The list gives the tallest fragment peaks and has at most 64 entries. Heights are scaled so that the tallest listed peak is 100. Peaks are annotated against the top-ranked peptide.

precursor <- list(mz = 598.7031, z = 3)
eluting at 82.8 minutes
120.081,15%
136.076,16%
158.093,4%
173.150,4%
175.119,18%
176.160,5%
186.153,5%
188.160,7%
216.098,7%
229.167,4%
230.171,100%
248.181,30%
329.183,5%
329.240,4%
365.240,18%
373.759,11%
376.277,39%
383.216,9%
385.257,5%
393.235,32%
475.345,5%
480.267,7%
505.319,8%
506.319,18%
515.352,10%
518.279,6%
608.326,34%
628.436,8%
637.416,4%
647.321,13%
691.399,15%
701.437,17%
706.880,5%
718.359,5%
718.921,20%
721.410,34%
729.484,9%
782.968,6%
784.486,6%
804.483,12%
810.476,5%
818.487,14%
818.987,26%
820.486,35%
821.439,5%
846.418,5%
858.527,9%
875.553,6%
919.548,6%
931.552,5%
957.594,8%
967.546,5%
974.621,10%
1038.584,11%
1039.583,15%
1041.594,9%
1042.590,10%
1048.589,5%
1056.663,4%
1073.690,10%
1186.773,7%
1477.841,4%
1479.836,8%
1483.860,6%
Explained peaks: 376.277 = y1 | 373.759 = y4^2 | 875.553 = y5 | 974.621 = y6 | 1073.690 = y7 | 1186.773 = y8 | 701.437 = y10^2 | 393.235 = b1 | 480.267 = b2 | 608.326 = b3 | 721.410 = b4 | 820.486 = b5 | 919.548 = b6 | 1048.589 = b7 | 515.352 = y2-NH3 | 628.436 = y3-NH3 | 729.484 = y4-NH3 | 858.527 = y5-NH3 | 957.594 = y6-NH3 | 1056.663 = y7-NH3 | 365.240 = a1 | 216.098 = int(SQ) | 329.183 = int(SQL) | 136.076 = immonium Y | 230.171 = cleaved tag
Call: (+229.16)-YSQLVVETIRK(+229.16) [99%]
Modified residues: a TMT 6/10/11-plex tag on the N-terminus and a TMT 6/10/11-plex tag on K11; Theoretical neutral mass: 1793.0817 Da; Precursor mass error: +3.2 ppm; Explained intensity: 56%; From protein: H1.10 linker histone (H1f10, A0A991ENW0); Location: 98-108; Protein's organism: Mus musculus; Neutral mass: 1793.087 Da
Probable second peptide in the scan: (+229.16)-SNSEAQFFLRPLR [z=3] - 175.119 = y1 | 385.257 = y3 | 518.279 = b3 | 647.321 = b4 | 718.359 = b5 | 846.418 = b6

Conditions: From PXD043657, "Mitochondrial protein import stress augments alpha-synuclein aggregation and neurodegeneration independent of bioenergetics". Species of origin: Mus musculus. Recorded for this sample: material: spinal cord, Triton X-100 insoluble fraction; extract: 0.5% Triton X-100 insoluble fraction. Proteins were cut into peptides with trypsin. Mass spectrometer used: Orbitrap Fusion Lumos.